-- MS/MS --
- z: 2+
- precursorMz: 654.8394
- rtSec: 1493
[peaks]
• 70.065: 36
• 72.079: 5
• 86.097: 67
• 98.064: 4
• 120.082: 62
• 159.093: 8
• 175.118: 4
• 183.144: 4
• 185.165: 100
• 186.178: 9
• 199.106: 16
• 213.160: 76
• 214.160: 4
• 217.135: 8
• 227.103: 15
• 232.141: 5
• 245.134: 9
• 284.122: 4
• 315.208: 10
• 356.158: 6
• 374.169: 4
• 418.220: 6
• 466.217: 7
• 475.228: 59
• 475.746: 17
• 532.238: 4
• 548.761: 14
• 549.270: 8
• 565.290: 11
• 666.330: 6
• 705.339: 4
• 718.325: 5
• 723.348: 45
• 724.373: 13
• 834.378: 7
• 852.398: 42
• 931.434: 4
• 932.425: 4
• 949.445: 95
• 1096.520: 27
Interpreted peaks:
y_1+ +R	175.118
y_2+ +G	232.141
y_3+ +W	418.220
y_4+ +F	565.290
y_5+ +T	666.330
y_6+ +G	723.348
y_7+ +E	852.398
y_8+ +P	949.445
y_8++	475.228
y_9+ +F	1096.520
y_9++	548.761
b_2+ +IV	213.160
y_6-H2O+	705.339
y_7-H2O+	834.378
y_8-H2O+	931.434
y_8-NH3+	932.425
y_8-H2O++	466.217
a_2+	185.165
internal PE-CO	199.106
internal PE	227.103
internal PEG	284.122
internal FPE-H2O	356.158
internal FPE	374.169
internal PEGTF	532.238
internal PEGTFW	718.325
Imm-P	70.065
Imm-V	72.079
Imm-L/I	86.097
Imm-F	120.082
Imm-W	159.093
b_2+ iso1	214.160
y_9++ iso1	549.270
Suggested sequence: IVFPEGTFWGR
Est. probability: 99%
Modifications: none | Monoisotopic mass: 1307.6663 Da | Cleavages seen: 9 of 10 | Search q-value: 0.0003 | Protein: Ornithine aminotransferase, mitochondrial (410582, A0A7M7IW91) | Residues: 159-169 | Species: Apis mellifera | Precursor neutral mass: 1307.664 Da

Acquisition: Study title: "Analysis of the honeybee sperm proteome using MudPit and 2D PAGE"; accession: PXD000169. Organism of origin: Apis mellifera. The study catalogues the proteins of honeybee sperm. Sperm was separated from seminal fluid of pooled ejaculates from sexually mature males and analysed by 2D PAGE with LC-MS of spots and by gel-free MudPIT. Conditions of this sample: material: sperm; time: adult male, 2-3 weeks after emergence; method: MudPIT, strong cation exchange then C18, Agilent QTOF. The protein sample was treated with trypsin for digestion.